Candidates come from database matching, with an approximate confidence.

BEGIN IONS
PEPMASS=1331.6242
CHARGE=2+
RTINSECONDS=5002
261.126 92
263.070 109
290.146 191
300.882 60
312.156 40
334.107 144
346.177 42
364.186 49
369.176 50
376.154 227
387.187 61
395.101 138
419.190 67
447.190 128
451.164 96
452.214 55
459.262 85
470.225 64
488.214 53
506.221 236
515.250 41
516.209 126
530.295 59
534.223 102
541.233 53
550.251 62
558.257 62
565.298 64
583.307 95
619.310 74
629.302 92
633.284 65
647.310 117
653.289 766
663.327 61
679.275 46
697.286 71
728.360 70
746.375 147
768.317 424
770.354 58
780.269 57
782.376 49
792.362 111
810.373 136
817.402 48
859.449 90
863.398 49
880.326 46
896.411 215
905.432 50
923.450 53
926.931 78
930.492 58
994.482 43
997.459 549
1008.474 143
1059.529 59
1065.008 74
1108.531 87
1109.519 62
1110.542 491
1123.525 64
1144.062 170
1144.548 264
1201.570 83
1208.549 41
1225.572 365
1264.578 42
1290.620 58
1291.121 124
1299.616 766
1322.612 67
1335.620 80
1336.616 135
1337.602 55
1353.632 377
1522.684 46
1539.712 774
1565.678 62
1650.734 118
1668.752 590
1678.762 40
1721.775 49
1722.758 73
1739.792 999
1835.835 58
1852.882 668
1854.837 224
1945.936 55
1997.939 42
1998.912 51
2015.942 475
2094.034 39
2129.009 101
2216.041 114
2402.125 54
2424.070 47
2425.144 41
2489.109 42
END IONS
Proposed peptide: LM[Oxidation]DASLYLAEWQN[Deamidated]ITKN[Deamidated]FSEDR
Match probability: 0.99
Formula: C117H176N28O41S; Intensity explained: 82%; Bonds covered: 19 of 21; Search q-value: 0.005
Fragment assignments:
1739.792  y14
1539.712  y12
1299.616  p-CH4SO²⁺
653.289  y5
1852.882  y15
1668.752  y13
997.459  y8
1110.542  y9
2015.942  y16
768.317  y6
1353.632  y11
1225.572  y10
506.221  y4
376.154  b3
896.411  y7
290.146  y2
1144.062  y19²⁺
746.375  b7-CH4SO
334.107  int M[Oxidation]DA
1008.474  y16²⁺
810.373  b7
1336.616  y11-NH3
447.190  b4
516.209  b5-H2O
1650.734  y13-H2O
647.310  b6
2216.041  y18
792.362  b7-H2O
263.070  int M[Oxidation]D
534.223  b5
2129.009  y17
583.307  b6-CH4SO
261.126  b2
629.302  b6-H2O
1108.531  y18²⁺
1201.570  y20²⁺
1335.620  y11-H2O
926.931  y15²⁺
619.310  a6
1065.008  y17²⁺
1722.758  y14-NH3
419.190  y3
1322.612  p-H2O²⁺
1123.525  b10
470.225  b5-CH4SO
387.187  int DASL
1835.835  y15-NH3
770.354  y12²⁺
930.492  b9-CH4SO
2402.125  y20
923.450  b8
488.214  y4-H2O
1998.912  y16-NH3
364.186  int SLY
1721.775  y14-H2O
782.376  a7
1522.684  y12-NH3
994.482  b9
346.177  int SLY-H2O
1997.939  y16-H2O
1208.549  y10-NH3
312.156  b3-CH4SO

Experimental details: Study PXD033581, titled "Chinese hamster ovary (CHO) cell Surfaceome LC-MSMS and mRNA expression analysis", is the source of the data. Sampled organism(s): Cricetulus griseus. Digestion enzyme: trypsin. Instrument for these spectra: Q Exactive HF-X.